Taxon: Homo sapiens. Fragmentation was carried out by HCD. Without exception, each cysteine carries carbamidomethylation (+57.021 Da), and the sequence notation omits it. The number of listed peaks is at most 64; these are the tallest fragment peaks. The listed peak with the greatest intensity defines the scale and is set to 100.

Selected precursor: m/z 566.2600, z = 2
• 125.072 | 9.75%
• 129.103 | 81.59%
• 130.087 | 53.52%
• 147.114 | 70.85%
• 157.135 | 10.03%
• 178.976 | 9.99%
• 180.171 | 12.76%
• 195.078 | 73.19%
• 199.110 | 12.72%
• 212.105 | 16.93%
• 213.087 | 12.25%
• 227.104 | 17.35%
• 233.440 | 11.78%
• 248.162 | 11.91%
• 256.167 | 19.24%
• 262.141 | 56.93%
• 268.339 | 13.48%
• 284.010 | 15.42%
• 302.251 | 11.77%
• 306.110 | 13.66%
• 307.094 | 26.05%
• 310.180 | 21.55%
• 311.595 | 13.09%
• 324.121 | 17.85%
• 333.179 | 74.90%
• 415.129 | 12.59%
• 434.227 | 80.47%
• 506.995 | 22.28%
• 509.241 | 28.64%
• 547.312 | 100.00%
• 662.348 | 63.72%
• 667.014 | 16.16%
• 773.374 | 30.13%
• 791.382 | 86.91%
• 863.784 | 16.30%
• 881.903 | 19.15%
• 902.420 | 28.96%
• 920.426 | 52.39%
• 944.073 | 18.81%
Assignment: NPEEDLTADK (confidence 0.90)
Modified residues: none; Calculated mass: 1130.5091 Da; Precursor error: -3.3 ppm; Intensity explained: 70%; Backbone bonds with an ion: 8 of 9; Measured neutral mass: 1130.505 Da; Order not fixed by the main ion series: E4-D5
Peak identities: 147.114 [y1], 262.141 [y2], 333.179 [y3], 434.227 [y4], 547.312 [y5], 791.382 [y7], 920.426 [y8], 509.241 [y9++], 212.105 [b2], 129.103 [y1-H2O], 130.087 [y1-NH3], 773.374 [y7-H2O], 902.420 [y8-H2O], 195.078 [b2-NH3], 324.121 [b3-NH3], 199.110 [internal PE-CO], 227.104 [internal PE]